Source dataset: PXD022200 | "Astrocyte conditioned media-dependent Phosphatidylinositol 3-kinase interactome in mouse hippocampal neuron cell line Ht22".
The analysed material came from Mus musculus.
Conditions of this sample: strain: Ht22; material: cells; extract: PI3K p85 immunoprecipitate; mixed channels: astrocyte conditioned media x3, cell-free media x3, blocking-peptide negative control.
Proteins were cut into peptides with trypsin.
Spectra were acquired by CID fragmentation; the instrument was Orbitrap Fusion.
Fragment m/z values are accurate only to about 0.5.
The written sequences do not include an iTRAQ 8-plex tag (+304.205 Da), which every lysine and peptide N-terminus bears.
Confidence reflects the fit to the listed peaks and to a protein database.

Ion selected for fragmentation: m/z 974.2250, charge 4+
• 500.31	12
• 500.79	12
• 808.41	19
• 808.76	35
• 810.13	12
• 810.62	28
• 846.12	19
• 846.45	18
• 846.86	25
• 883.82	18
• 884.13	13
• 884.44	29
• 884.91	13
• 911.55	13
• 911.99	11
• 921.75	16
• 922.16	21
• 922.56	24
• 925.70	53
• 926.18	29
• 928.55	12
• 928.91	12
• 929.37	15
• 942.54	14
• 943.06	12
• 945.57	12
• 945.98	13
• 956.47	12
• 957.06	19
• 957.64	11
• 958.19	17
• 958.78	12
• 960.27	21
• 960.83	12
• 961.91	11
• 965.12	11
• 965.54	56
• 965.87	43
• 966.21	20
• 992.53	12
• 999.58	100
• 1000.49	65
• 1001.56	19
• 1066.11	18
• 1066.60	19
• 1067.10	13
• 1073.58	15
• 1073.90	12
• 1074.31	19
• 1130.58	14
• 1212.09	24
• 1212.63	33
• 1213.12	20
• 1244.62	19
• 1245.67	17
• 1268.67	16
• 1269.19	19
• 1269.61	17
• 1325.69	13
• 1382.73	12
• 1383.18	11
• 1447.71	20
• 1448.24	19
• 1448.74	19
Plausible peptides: unidentified